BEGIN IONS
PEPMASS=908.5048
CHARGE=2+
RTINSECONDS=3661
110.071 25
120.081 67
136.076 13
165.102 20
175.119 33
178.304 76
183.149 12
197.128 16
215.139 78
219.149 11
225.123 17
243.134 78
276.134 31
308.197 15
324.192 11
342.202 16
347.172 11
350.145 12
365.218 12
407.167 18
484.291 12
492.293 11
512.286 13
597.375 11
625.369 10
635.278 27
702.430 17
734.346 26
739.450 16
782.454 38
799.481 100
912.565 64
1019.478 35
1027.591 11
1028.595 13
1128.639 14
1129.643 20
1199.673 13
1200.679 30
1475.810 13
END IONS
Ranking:
1. ELVFQATDIPPLGFLR - 0.99
PTMs: none; Calculated mass: 1814.9931 Da; Precursor error: +1.1 ppm; Protein: Alpha-mannosidase (O3P69_014505, A0AAW0TCB6); Protein positions: 545-560; Species: Scylla paramamosain; Precursor neutral mass: 1814.995 Da; Cleavage: one end was not made by the enzyme
Interpreted peaks:
120.08 → immonium F
175.12 → y1
215.14 → a2
225.12 → b2-18
243.13 → b2
276.13 → int. FQ
308.20 → int. IPP
324.19 → b3-18
342.20 → b3
347.17 → int. FQA
365.22 → int. PPLG
492.29 → y4
512.29 → int. PPLGF
625.37 → int. PPLGFL
702.43 → y6
782.45 → y7-17
799.48 → y7
912.57 → y8
1027.59 → y9
1028.60 → y9 13C
1128.64 → y10
1199.67 → y11

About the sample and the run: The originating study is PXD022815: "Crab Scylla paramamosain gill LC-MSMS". Sample source (organism): Scylla paramamosain. Protease for the digest: trypsin. Instrument: Orbitrap Fusion Lumos; fragmentation: HCD.